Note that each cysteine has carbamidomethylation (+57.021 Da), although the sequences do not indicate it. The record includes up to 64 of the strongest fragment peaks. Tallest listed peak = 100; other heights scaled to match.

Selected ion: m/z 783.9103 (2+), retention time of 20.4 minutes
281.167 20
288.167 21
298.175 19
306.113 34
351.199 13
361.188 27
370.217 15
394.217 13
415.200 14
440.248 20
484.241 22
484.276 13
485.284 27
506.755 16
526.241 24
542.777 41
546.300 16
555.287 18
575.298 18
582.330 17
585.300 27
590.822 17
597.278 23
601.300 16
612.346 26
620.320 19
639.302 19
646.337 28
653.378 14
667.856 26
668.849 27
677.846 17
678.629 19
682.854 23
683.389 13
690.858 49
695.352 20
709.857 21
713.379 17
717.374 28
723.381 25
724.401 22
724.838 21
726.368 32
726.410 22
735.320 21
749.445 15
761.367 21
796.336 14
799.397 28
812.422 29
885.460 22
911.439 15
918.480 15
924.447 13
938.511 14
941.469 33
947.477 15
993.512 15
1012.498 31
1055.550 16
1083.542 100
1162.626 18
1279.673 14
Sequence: AKQAAEAEAAAAPVTAP (very likely)
Monoisotopic mass: 1565.8049 Da
Matched intensity: 27%
Bond coverage: 7 of 16
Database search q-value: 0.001
Source protein: methionine--tRNA ligase (CHLRE_12g487100v5, A0A2K3D2C1)
Species: Chlamydomonas reinhardtii
Neutral mass: 1565.806 Da
Order not shown by the fragments: A1-E8, P13-V14
Labelled peaks: 1083.542 = b12, 690.858 = b15^2+, 941.469 = b10, 726.368 = b16^2+, 1012.498 = b11, 717.374 = b16-H2O^2+, 799.397 = b8, 298.175 = internal PVT, 1055.550 = a12, 506.755 = b11^2+, 1279.673 = b14, 924.447 = b10-NH3, 484.276 = y5

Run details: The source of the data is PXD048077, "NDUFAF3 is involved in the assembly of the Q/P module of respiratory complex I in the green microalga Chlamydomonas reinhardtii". The material is from Chlamydomonas reinhardtii. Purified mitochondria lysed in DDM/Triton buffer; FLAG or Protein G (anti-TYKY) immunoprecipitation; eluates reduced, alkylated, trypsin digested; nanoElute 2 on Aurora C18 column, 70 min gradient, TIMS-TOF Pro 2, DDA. Conditions of this sample: material: purified mitochondria; extract: immunoprecipitation eluate. Protease used: trypsin. Recorded on Q Exactive.